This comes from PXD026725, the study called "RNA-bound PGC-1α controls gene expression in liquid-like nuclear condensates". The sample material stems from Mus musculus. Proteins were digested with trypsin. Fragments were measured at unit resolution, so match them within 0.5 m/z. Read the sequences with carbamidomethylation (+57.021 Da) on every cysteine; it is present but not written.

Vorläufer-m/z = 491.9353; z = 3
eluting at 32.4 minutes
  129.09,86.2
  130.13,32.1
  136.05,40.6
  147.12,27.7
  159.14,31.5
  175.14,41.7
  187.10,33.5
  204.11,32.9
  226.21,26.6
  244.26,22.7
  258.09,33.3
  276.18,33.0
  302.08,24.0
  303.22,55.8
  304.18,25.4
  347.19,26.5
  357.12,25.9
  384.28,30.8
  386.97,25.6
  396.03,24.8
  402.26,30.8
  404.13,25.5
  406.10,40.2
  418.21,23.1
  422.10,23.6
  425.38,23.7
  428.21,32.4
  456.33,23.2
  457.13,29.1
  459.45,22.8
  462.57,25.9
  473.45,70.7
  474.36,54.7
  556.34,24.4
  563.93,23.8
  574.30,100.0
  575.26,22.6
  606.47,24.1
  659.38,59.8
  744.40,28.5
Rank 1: KAASTDLGAGEAVVGK - almost certain, 99%
Share of listed intensity explained: 46%; Cleavages seen: 9 of 15; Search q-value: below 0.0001; Protein match: R3H domain containing 1 (R3hdm1, E9Q9Q2); Position in protein: 1004-1019; Organism: Mus musculus; Observed mass: 1472.784 Da
Peak annotations: {"y1 +K": 147.12, "y2 +G": 204.11, "y3 +V": 303.22, "y4 +V": 402.26, "y5 +A": 473.45, "y7 +GE": 659.38, "b3^2 +KAA": 136.05, "b6 +STD": 574.30, "b8 +LG": 744.40, "y1-H2O": 129.09, "y4-H2O": 384.28, "y5-NH3": 456.33, "b6-H2O": 556.34, "b6+i": 575.26}